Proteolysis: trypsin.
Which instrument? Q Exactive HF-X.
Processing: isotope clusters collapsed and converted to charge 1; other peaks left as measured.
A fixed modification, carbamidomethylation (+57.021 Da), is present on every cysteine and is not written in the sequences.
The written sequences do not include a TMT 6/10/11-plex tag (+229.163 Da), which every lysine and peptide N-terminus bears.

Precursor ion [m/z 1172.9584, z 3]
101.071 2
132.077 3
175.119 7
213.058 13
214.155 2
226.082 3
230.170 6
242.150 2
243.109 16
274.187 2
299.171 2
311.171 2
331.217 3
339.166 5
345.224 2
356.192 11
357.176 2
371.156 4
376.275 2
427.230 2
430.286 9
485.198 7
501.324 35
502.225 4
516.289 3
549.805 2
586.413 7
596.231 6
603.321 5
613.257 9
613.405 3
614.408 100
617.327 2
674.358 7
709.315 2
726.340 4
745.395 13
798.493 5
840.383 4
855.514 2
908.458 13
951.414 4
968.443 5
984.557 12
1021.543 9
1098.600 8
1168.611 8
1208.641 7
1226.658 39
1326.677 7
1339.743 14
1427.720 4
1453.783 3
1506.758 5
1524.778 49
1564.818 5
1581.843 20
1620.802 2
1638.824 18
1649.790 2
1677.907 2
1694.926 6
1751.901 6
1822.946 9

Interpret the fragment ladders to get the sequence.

With m/z 1172.9584 and charge 3+, the precursor has a neutral mass of 3515.853 Da.

Stepping through the y ions from the C-terminus, beginning from water plus a proton (19.018):
y1 175.119: +156.101 = R
y2 274.187: +99.068 = V
y3 345.224: +71.037 = A
y5 516.289: +171.065 = a gap that fits G + N (order open)
y6 603.321: +87.032 = S
y7 674.358: +71.037 = A
y8 745.395: +71.037 = A
y9 908.458: +163.063 = Y
y10 1021.543: +113.085 = L/I
y11 1168.611: +147.068 = F
y13 1326.677: +158.066 = a gap that fits A + S, or G + T (order open)
y14 1427.720: +101.043 = T
y15 1524.778: +97.058 = P
y16 1638.824: +114.046 = N
y17 1751.901: +113.077 = L/I
y18 1822.946: +71.045 = A
The whole peptide (MH+) lies 1693.91 above the last y ion, matching a stretch that the mass alone does not identify

Reading the b ions from the N-terminus, with a proton (1.007) as the start:
b1 331.217: +330.210 = T with the terminal +229.16
b2 430.286: +99.069 = V
b3 501.324: +71.038 = A
b4 614.408: +113.084 = L/I
b6 798.493: +184.085 = a gap that fits P + S (order open)
b7 855.514: +57.021 = G
b8 984.557: +129.043 = E
b9 1098.600: +114.043 = N
b10 1226.658: +128.058 = Q
b11 1339.743: +113.085 = L/I
b12 1453.783: +114.040 = N
b13 1581.843: +128.060 = Q
b14 1694.926: +113.083 = L/I

These singly charged ions give only part of the sequence: TVAL[184.085 Da]GENQLNQLALNPT[158.066 Da]FLYAAS[171.065 Da]AVR. I and L are not distinguished.

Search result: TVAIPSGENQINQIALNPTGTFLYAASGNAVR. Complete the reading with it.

Gap 184.085 -> PS (184.085)
Gap 158.066 -> GT (158.069)
Gap 171.065 -> GN (171.064)
The whole peptide comes to 3515.858 Da, against 3515.853 measured.

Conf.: 0.99
Peak identities: 101.071 -> imm Q | 175.119 -> y1 | 214.155 -> int(QI-28) | 230.170 -> tag ion | 242.150 -> int(QI) | 243.109 -> int(NQ) | 274.187 -> y2 | 299.171 -> int(ALN) | 331.217 -> b1 | 345.224 -> y3 | 356.192 -> int(NQI) | 357.176 -> int(PTGT) | 371.156 -> int(PSGE) | 427.230 -> int(NQIA) | 430.286 -> b2 | 485.198 -> int(PSGEN) | 501.324 -> b3 | 516.289 -> y5 | 586.413 -> a4 | 603.321 -> y6 | 613.257 -> int(PSGENQ) | 614.408 -> b4 | 617.327 -> int(PTGTFL) | 674.358 -> y7 | 745.395 -> y8 | 798.493 -> b6 | 855.514 -> b7 | 908.458 -> y9 | 984.557 -> b8 | 1021.543 -> y10 | 1098.600 -> b9 | 1168.611 -> y11 | 1208.641 -> b10-18 | 1226.658 -> b10 | 1326.677 -> y13 | 1339.743 -> b11 | 1427.720 -> y14 | 1453.783 -> b12 | 1506.758 -> y15-18 | 1524.778 -> y15 | 1564.818 -> b13-17 | 1581.843 -> b13 | 1620.802 -> y16-18 | 1638.824 -> y16 | 1677.907 -> b14-17 | 1694.926 -> b14 | 1751.901 -> y17 | 1822.946 -> y18